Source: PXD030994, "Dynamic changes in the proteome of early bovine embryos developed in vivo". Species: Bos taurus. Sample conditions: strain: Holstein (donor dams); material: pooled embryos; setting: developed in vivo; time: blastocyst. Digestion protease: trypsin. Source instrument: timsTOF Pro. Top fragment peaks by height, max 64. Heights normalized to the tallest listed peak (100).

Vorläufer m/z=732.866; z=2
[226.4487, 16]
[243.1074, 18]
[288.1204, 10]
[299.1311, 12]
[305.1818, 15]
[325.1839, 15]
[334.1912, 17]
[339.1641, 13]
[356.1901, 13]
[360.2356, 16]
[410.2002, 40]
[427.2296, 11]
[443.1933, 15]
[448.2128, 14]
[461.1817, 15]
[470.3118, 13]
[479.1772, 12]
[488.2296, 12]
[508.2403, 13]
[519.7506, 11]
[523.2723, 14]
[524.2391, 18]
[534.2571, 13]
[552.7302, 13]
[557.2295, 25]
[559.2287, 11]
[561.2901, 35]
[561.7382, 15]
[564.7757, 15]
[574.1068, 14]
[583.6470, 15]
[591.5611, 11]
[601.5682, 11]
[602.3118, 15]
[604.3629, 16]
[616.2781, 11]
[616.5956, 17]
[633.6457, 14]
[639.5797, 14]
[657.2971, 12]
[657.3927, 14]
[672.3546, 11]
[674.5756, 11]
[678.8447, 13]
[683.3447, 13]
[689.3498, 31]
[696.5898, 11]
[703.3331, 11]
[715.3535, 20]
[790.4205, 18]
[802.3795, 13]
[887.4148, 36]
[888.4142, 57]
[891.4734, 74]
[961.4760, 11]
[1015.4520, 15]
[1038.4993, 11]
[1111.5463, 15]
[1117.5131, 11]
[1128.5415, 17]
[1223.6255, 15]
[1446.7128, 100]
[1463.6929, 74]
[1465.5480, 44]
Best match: QNLAM(ox)TGEVSLTGK, probability 0.99
Modifications: oxidation on M5
Molecular formula: C60H105N17O23S
Calculated monoisotopic mass: 1463.7290 Da
Share of listed intensity explained: 22%
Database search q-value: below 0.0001
Protein's organism: Bos taurus
Annotation: 305.1818 y3 +TGK, 604.3629 y6 +VSL, 790.4205 y8 +GE, 891.4734 y9 +T, 1038.4993 y10 +M(ox), 519.7506 y10 2+, 243.1074 b2 +QN, 356.1901 b3 +L, 427.2296 b4 +A, 339.1641 b3-NH3, 410.2002 b4-NH3, 557.2295 b5-NH3, 657.2971 b6-H2O